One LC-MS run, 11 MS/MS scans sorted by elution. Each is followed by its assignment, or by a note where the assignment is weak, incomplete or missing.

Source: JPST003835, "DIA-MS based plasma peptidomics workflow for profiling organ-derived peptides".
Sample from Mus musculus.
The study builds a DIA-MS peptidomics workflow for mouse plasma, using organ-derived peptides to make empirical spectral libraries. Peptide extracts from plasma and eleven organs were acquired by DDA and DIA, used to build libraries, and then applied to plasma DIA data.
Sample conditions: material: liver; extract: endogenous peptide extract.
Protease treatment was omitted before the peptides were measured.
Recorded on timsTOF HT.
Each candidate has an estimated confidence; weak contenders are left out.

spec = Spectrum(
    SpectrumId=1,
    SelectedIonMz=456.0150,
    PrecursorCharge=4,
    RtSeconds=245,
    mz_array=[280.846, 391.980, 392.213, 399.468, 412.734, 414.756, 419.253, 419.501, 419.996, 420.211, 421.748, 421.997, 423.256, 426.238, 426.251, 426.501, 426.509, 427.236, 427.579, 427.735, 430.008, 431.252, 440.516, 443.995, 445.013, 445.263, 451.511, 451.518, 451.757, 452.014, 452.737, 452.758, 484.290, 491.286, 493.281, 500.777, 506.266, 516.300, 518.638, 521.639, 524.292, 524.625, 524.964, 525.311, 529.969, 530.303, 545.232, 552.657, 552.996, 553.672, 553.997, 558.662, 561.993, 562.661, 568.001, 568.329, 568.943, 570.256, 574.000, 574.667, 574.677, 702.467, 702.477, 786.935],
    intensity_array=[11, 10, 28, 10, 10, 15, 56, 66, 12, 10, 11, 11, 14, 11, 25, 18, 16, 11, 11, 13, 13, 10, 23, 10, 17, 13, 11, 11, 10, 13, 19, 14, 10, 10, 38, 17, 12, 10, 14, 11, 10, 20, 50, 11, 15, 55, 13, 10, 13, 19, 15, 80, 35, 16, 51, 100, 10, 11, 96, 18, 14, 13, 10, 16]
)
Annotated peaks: y6 702.467, y8²⁺ 484.290, b7²⁺ 392.213, b8²⁺ 427.735, b14³⁺ 530.303, b15³⁺ 568.001, y10-H2O²⁺ 568.329, parent-H2O⁴⁺ 451.511, parent-NH3⁴⁺ 451.757
Candidate: GGQRRIDAQHKRGKLT (more likely than not)
Neutral mass: 1820.031 Da

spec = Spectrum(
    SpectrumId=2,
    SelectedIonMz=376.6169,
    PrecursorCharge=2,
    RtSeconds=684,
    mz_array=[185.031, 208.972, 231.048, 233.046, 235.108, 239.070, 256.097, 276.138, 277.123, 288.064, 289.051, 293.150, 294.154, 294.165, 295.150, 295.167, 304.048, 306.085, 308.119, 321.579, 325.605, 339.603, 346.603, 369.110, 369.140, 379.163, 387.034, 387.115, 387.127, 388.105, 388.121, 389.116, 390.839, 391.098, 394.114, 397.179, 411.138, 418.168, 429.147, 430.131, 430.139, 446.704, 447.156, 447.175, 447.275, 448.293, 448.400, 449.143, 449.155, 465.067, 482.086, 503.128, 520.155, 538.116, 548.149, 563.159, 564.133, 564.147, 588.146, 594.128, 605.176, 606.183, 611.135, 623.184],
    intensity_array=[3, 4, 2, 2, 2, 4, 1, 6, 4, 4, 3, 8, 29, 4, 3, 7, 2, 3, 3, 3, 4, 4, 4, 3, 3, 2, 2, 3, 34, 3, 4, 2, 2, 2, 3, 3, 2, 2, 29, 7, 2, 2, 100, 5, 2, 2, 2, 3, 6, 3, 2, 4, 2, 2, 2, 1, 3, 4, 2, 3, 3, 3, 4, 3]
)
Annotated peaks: -
Candidate: no confident match
Neutral mass: 751.219 Da

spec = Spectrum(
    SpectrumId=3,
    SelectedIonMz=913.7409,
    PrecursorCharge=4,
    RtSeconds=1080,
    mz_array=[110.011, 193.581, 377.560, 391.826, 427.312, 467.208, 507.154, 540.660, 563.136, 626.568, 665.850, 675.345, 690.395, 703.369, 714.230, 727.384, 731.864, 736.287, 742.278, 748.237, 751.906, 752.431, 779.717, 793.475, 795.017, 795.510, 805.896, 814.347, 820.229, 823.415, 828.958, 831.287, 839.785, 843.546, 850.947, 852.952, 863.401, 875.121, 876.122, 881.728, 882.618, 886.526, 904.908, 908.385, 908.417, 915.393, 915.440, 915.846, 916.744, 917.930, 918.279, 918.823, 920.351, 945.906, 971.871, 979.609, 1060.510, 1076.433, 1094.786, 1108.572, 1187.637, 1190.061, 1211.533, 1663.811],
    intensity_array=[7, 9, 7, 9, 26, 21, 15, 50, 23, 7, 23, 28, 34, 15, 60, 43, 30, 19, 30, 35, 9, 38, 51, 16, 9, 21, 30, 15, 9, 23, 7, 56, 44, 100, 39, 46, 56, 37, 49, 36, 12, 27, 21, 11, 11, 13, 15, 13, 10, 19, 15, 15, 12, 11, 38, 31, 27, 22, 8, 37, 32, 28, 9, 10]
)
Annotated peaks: -
Candidate: no confident match
Neutral mass: 3650.934 Da

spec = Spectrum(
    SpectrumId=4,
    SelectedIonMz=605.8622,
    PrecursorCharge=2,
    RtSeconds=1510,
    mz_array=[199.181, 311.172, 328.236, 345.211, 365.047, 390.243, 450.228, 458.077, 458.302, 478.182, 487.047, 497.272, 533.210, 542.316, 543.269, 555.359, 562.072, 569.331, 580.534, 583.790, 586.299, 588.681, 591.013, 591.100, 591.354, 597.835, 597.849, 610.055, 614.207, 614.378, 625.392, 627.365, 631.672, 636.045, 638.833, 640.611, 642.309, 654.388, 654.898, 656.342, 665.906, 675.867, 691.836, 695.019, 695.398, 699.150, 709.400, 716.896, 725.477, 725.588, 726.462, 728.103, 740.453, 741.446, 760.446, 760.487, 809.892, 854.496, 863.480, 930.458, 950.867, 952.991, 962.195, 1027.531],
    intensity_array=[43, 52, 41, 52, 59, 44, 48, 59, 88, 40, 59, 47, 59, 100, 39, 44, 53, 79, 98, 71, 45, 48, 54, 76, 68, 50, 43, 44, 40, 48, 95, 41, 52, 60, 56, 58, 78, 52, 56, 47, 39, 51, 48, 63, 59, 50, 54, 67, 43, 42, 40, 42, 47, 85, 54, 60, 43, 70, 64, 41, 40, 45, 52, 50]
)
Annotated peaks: y3 345.211, y4 458.302, y5 555.359, y8 854.496, b5 543.269
Candidate: DIKEGIPLPTK (about even)
Neutral mass: 1209.710 Da

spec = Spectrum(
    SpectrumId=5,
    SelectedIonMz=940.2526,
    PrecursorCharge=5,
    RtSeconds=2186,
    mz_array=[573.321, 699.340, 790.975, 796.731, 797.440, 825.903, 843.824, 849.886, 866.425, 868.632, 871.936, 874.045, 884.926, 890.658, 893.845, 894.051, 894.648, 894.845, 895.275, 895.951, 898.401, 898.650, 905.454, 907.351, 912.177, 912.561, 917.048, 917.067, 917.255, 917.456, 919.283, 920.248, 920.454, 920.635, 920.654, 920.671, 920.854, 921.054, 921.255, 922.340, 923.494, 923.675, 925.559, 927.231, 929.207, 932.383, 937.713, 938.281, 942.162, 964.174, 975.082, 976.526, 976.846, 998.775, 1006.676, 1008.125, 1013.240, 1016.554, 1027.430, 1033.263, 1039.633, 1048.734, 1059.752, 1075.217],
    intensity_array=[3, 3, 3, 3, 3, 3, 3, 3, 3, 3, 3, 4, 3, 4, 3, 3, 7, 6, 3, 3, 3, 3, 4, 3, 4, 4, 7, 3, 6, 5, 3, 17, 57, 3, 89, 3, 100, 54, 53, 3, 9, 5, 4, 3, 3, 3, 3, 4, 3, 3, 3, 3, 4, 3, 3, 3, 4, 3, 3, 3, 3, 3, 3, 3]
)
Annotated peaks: -
Candidate: not identified
Neutral mass: 4696.227 Da

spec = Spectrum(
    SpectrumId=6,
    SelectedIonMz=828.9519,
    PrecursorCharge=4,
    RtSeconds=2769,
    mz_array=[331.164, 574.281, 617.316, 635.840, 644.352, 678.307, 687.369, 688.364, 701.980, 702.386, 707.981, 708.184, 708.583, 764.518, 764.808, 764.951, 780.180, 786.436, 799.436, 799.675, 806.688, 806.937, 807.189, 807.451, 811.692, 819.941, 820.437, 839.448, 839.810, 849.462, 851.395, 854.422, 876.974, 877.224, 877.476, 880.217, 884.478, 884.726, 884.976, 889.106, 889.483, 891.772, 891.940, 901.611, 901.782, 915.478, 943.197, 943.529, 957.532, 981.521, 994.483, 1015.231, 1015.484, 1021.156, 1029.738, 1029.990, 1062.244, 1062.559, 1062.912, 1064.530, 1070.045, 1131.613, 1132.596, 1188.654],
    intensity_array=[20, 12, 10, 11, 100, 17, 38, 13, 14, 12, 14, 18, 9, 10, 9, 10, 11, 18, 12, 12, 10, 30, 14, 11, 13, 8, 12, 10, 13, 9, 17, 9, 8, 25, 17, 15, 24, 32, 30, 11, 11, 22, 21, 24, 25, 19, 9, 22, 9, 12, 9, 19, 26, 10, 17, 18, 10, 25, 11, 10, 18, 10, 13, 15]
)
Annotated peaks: -
Candidate: no peptide assigned
Neutral mass: 3311.778 Da

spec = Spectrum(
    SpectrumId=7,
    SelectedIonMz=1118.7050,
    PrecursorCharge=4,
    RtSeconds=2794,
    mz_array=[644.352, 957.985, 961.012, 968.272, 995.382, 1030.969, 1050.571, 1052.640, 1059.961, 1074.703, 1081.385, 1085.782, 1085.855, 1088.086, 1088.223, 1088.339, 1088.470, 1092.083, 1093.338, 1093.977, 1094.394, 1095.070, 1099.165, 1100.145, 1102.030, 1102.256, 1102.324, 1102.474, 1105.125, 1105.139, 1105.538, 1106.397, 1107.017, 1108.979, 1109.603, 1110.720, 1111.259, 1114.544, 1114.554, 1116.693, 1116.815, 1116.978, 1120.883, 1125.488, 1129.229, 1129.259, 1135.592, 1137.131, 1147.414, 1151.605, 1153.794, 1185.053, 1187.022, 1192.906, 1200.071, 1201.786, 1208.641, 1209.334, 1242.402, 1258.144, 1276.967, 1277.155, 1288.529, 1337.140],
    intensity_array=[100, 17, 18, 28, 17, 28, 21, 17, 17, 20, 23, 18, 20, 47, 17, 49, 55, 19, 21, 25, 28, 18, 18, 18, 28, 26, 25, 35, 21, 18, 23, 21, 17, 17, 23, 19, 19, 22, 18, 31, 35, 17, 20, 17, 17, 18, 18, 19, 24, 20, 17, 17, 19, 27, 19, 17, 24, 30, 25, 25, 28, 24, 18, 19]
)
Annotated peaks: -
Candidate: no peptide assigned
Neutral mass: 4470.791 Da

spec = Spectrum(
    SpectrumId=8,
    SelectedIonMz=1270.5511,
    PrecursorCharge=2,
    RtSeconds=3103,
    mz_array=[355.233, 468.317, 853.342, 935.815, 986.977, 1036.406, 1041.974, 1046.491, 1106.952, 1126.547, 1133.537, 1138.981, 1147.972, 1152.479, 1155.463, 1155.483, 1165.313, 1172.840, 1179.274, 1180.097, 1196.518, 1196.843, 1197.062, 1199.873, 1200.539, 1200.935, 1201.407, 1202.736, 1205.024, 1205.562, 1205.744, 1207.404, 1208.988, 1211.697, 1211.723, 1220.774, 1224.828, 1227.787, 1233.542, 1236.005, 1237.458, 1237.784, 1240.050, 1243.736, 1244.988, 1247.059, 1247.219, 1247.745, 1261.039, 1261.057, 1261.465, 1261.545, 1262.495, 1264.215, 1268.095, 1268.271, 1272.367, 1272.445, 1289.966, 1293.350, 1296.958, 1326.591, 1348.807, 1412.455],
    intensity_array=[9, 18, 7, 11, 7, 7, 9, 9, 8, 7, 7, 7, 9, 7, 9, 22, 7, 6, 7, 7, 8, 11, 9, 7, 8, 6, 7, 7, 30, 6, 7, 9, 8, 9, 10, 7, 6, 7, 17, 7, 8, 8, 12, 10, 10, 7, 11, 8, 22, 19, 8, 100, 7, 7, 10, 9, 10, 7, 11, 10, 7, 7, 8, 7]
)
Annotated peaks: -
Candidate: unidentified
Neutral mass: 2539.088 Da

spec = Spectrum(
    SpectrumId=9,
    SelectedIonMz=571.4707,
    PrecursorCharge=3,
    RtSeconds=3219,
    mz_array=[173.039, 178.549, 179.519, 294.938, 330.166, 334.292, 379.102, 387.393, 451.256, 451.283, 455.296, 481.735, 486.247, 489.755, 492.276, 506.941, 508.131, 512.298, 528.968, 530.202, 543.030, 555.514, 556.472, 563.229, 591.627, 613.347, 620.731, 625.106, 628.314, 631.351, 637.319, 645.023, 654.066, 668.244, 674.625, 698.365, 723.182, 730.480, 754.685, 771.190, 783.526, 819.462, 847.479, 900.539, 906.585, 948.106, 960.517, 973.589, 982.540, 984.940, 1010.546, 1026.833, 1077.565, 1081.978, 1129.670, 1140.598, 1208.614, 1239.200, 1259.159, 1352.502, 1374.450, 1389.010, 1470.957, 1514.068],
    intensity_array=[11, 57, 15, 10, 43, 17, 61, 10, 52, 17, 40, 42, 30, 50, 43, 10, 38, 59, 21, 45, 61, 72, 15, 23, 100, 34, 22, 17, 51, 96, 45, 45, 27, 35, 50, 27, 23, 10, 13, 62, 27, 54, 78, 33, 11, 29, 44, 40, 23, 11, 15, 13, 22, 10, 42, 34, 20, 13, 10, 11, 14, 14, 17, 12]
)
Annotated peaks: -
Candidate: no peptide assigned
Neutral mass: 1711.390 Da

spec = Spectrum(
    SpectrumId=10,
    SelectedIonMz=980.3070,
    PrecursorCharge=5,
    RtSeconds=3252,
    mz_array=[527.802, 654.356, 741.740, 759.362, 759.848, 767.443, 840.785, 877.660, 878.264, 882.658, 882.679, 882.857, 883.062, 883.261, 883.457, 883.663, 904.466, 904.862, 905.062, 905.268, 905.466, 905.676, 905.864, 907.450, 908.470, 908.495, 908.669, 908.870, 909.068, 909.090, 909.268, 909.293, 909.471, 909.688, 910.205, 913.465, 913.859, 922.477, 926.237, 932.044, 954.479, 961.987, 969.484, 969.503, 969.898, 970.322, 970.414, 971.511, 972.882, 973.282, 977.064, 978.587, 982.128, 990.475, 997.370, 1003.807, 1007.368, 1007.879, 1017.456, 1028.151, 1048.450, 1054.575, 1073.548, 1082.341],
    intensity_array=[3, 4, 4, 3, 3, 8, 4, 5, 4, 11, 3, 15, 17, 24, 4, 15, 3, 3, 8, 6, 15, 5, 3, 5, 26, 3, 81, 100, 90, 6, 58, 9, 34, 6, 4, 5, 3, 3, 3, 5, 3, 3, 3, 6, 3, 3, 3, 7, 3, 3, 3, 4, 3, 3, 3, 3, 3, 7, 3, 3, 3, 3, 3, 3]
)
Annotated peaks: -
Candidate: no confident match
Neutral mass: 4896.499 Da

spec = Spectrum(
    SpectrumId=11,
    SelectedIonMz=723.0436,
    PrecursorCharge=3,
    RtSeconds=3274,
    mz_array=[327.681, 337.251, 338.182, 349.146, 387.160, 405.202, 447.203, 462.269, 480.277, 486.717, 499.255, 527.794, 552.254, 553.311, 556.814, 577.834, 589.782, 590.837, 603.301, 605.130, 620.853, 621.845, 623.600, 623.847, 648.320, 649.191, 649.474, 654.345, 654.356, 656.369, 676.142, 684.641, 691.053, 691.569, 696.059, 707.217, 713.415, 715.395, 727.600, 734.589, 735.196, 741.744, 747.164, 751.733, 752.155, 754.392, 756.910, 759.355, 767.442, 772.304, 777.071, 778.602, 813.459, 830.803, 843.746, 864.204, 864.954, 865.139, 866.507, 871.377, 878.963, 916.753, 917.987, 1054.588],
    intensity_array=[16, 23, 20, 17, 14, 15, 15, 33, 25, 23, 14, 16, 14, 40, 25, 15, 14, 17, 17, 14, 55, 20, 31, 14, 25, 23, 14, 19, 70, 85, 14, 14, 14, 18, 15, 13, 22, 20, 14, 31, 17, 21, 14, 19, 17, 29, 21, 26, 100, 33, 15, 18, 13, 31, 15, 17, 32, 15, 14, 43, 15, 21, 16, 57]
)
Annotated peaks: -
Candidate: unknown
Neutral mass: 2166.109 Da